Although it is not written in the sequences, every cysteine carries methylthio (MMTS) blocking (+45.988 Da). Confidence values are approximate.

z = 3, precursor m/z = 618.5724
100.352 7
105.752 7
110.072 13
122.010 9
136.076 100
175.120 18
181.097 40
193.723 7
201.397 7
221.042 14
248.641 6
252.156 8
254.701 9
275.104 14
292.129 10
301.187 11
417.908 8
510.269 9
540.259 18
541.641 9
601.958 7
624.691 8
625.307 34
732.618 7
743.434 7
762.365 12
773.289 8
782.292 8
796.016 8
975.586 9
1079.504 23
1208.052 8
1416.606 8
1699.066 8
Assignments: y1 (175.120), y5 (625.307), y6 (762.365), y9 (1079.504), y9 2+ (540.259), b2 (292.129), y13-NH3 2+ (773.289), b2-NH3 (275.104), internal CA (221.042), imm(H) (110.072), imm(Y) (136.076)
Ranking:
- YQCACNPGYHPTHDR, probability 0.90
PTMs: only the fixed ones | Chemical formula: C76H108N24O23S4 | Calculated mass: 1852.6902 Da | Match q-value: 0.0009 | Protein: Fibrillin-1 (Fbn1, Q61554) | Measured neutral mass: 1852.695 Da | Stretches of unproven order: Y1-Q2, C3-N6, P7-Y9, P11-D14

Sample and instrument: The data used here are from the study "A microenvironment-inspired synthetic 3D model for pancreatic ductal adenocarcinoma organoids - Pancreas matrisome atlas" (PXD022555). Origin (species): Mus musculus. ECM proteins solubilised in urea/SDS, reduced (TCEP), alkylated (MMTS), deglycosylated (PNGaseF), S-Trap trypsin digestion, C18 desalting; nano-LC C18 70 min gradient, Q Exactive HF-X data-dependent MS2, label-free quantification, repeated injections. Sample conditions: strain: C57BL/6; material: pancreas; health: normal; extract: extracellular matrix proteins. The proteins had been digested by trypsin. Note that the instrument was Q Exactive HF-X.